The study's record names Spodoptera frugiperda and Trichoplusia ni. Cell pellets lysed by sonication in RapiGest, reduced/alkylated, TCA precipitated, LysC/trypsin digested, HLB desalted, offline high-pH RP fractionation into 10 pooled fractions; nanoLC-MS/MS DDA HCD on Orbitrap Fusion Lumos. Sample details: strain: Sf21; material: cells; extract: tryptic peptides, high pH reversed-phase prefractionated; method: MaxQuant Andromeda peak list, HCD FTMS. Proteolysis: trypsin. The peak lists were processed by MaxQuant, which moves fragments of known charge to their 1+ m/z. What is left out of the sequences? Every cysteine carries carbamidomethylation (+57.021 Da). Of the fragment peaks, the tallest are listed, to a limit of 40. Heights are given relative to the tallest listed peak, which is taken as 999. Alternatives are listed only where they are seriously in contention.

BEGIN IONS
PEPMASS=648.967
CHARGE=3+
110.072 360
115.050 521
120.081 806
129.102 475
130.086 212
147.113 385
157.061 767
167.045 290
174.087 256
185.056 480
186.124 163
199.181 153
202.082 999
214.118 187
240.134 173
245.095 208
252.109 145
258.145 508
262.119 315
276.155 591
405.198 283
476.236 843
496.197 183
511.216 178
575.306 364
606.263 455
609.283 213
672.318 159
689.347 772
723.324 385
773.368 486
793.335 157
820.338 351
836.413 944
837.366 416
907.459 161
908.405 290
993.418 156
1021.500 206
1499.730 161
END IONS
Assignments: 147.113 -> y1 +K, 276.155 -> y2 +E, 405.198 -> y3 +E, 476.236 -> y4 +A, 575.306 -> y5 +V, 689.347 -> y6 +N, 836.413 -> y7 +F, 907.459 -> y8 +A, 1021.500 -> y9 +N, 1499.730 -> y13, 202.082 -> b2 +SN, 129.102 -> y1-H2O, 130.086 -> y1-NH3, 258.145 -> y2-H2O, 672.318 -> y6-NH3, 185.056 -> b2-NH3, 793.335 -> b7-NH3, 511.216 -> b9-NH3^2, 174.087 -> a2, 186.124 -> NV-CO internal, 214.118 -> NV internal, 245.095 -> PM[+15.9949] internal, 252.109 -> HN internal, 262.119 -> FN internal, 496.197 -> NPM[+15.9949]H internal, 609.283 -> PM[+15.9949]HNL internal, 723.324 -> PM[+15.9949]HNLN internal, 110.072 -> immonium H, 120.081 -> immonium F
Matches:
- SNPM[+15.9949]HNLNNAFNVAEEK, probability 99%
Intensity explained: 73%